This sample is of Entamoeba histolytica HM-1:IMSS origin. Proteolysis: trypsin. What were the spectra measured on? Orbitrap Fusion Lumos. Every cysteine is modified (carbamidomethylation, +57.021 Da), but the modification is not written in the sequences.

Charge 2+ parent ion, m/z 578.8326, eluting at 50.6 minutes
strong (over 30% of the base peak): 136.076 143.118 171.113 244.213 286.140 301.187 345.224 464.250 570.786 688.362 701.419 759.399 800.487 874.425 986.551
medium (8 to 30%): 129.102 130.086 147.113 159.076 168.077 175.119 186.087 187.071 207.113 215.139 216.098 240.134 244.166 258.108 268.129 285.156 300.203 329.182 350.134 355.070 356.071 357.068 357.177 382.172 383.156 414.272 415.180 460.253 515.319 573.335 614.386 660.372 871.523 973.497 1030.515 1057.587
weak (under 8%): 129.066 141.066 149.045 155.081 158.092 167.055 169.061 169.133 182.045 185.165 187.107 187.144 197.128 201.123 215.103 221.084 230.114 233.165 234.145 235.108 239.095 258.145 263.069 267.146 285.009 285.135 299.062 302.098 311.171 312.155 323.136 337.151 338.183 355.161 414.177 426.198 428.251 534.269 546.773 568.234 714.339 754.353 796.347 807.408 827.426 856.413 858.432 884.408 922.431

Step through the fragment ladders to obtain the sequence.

Taking the precursor at m/z 578.8326 with its charge of 2+, we get a neutral mass of 1155.651 Da.

Start at 19.018 (water plus a proton) and follow the y series from the C-terminus:
y1 147.113: +128.095 = K
y2 244.166: +97.053 = P
y3 301.187: +57.021 = G
y4 414.272: +113.085 = L/I
y5 515.319: +101.047 = T
y6 614.386: +99.067 = V
y7 701.419: +87.033 = S
y8 800.487: +99.068 = V
y9 871.523: +71.036 = A
y10 986.551: +115.028 = D
y11 1057.587: +71.036 = A
The gap from the last y ion to the whole peptide (MH+) is 99.07, which corresponds to V

b series, read from the N-terminus, beginning at a proton (1.007):
b2 171.113: +170.106 = possibly A + V, or G + L/I (order not shown)
b3 286.140: +115.027 = D
b4 357.177: +71.037 = A

The matching peptide is VADAVSVTLGPK; 1155.650 Da is its calculated mass. These steps cannot tell L from I.

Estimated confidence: 99%
Fragment assignments: y1+ (147.113); y2+ (244.166); y3+ (301.187); y4+ (414.272); y5+ (515.319); y6+ (614.386); y7+ (701.419); y8+ (800.487); y9+ (871.523); y10+ (986.551); y11+ (1057.587); b2+ (171.113); b3+ (286.140); b4+ (357.177); y1-H2O+ (129.102); y1-NH3+ (130.086); b3-H2O+ (268.129); a2+ (143.118); a3+ (258.145); a4+ (329.182); int. GP (155.081); int. AD-CO (159.076); int. AD (187.071); int. VS (187.107); int. TL-CO (187.144); int. TL-H2O (197.128); int. VT (201.123); int. TL (215.139); int. ADA (258.108)